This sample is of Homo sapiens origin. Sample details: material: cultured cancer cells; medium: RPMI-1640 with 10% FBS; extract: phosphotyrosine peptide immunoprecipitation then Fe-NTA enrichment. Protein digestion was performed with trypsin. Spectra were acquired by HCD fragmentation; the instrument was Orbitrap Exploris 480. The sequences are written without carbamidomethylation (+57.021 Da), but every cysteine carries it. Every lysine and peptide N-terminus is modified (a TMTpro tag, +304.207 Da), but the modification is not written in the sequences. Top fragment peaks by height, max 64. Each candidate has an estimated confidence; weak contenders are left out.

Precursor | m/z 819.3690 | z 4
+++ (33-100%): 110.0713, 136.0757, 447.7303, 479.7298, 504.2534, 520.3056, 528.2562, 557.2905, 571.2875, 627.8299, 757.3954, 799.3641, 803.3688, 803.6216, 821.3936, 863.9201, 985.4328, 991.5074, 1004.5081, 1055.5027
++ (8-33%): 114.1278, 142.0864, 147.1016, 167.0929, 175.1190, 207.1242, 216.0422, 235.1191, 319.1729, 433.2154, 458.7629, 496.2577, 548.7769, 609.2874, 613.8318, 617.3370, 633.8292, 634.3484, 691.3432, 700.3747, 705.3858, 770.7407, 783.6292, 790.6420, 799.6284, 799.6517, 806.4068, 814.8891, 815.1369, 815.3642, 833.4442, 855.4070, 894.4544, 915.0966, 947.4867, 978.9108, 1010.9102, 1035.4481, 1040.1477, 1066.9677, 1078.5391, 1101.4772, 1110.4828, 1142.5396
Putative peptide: TNNAQNGHLLEDDY(+79.97)YSPHGM(+15.99)LANGSR
Confidence: 0.85
Runners-up: TNNAQNGHLLEDDYY(+79.97)SPHGM(+15.99)LANGSR, probability 0.15
Too few site-determining ions to place the modification firmly.
PTMs: phosphorylation on Y14 and oxidation on M20; Molecular formula: C128[13C]7H206N39[15N]2O50PS; Backbone bonds with an ion: 20 of 25; Precursor neutral mass: 3273.447 Da
Identified fragments, assuming the first:
110.0713  immonium H
136.0757  immonium Y
175.1190  y1
207.1242  internal PH-CO
216.0422  immonium Y(ph)
235.1191  internal PH
319.1729  y3
433.2154  y4
447.7303  y9-CH4SO^2
479.7298  y9^2
496.2577  y10-CH4SO^2
504.2534  y5
520.3056  b2
528.2562  y10^2
571.2875  b8^2
617.3370  y6
627.8299  b9^2
634.3484  b3
700.3747  y7-CH4SO
705.3858  b4
757.3954  y8-CH4SO
803.3688  parent-CH4SO^4
803.6216  parent-CH4SO^4 M+1
806.4068  b12^2
821.3936  y8
833.4442  b5
855.4070  b13-NH3^2
863.9201  b13^2
894.4544  y9-CH4SO
947.4867  b6
978.9108  y17-CH4SO^2
985.4328  b14^2
991.5074  y10-CH4SO
1004.5081  b7
1010.9102  y17^2
1055.5027  y10
1066.9677  b15^2
1078.5391  y11-CH4SO
1101.4772  b16-H2O^2
1110.4828  b16^2
1142.5396  y11